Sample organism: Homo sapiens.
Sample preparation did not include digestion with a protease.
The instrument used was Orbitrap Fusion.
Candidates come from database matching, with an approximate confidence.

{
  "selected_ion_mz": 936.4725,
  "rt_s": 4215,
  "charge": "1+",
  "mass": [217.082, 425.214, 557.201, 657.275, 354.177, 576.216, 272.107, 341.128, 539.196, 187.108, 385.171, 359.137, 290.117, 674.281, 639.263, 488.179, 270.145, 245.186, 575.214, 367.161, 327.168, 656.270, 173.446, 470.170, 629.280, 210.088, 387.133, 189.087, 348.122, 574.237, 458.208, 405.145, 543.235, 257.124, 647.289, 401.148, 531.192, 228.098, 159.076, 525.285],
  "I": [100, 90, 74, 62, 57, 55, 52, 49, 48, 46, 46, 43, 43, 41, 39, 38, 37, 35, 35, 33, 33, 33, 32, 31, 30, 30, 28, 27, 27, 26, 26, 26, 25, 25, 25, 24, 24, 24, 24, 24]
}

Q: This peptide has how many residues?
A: It contains 9 residues.

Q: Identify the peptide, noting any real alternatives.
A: {"SEMGTSVLI": "very strong"}

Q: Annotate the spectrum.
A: 245.186 y2; 217.082 b2; 348.122 b3; 405.145 b4; 387.133 b4-H2O; 488.179 b5-H2O; 575.214 b6-H2O; 674.281 b7-H2O; 189.087 a2; 272.107 internal-MGT-H2O; 290.117 internal-MGT